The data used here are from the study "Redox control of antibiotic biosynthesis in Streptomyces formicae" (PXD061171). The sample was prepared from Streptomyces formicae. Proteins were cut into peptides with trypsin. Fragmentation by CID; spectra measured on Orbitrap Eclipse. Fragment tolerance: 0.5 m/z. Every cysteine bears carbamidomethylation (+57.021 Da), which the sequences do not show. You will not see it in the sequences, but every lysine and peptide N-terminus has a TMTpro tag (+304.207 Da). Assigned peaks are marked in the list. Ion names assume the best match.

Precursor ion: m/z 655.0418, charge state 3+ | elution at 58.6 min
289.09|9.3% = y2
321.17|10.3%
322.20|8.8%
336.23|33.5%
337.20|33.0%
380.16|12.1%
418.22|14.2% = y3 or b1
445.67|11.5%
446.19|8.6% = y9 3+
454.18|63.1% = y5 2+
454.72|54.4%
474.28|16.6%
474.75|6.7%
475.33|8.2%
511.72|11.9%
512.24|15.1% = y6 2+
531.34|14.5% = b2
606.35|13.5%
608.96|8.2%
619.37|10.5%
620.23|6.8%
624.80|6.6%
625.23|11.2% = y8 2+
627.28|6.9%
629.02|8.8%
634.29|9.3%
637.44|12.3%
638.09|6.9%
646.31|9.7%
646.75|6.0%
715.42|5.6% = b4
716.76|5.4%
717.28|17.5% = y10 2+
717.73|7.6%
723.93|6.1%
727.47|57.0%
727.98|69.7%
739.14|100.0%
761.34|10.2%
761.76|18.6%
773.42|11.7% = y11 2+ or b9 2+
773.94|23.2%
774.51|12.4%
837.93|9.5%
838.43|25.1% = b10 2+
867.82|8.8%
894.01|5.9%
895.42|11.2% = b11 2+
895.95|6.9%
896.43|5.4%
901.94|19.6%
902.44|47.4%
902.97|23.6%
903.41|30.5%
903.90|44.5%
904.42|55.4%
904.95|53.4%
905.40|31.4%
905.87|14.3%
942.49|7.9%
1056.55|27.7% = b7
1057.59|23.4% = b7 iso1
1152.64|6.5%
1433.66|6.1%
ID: ILPSPEDGKENR
Confidence: 90%
PTMs: only the fixed ones; Chemical formula: C73[13C]14H145N19[15N]4O27; Bonds covered: 7 of 11; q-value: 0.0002; Protein's organism: Streptomyces formicae